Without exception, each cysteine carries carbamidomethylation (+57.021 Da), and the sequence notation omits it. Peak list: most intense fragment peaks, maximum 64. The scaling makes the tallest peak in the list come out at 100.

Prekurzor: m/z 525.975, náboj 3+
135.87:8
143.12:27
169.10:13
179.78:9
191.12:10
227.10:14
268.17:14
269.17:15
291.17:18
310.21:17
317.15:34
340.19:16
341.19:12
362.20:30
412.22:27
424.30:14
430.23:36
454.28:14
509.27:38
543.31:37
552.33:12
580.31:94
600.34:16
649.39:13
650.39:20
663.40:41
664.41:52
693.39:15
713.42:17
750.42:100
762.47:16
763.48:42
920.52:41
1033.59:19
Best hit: ISSAAILGLGIAFAGSK
Posterior probability: 99%
Calculated monoisotopic mass: 1574.9032 Da
Cleavages seen: 10 of 16
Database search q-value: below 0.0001
Protein: 26S proteasome regulatory subunit RPN1 (RPN1, P38764)
Residues: 485-501
Precursor neutral mass: 1574.903 Da
Order not fixed by the main ion series: I1-A5, G15-K17
Peak identities: 291.17 y3 | 317.15 internal SSAA | 341.19 b4-H2O | 362.20 y4 | 412.22 b5-H2O | 430.23 b5 | 509.27 y5 | 543.31 b6 | 580.31 y6 | 693.39 y7 | 713.42 b8 | 750.42 y8 | 920.52 y10

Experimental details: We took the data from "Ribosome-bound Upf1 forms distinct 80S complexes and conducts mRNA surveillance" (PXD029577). Taxon: Saccharomyces cerevisiae. Conditions of this sample: method: Orbitrap Fusion Lumos, C-terminal FLAG tag dataset. Digestion protease: trypsin.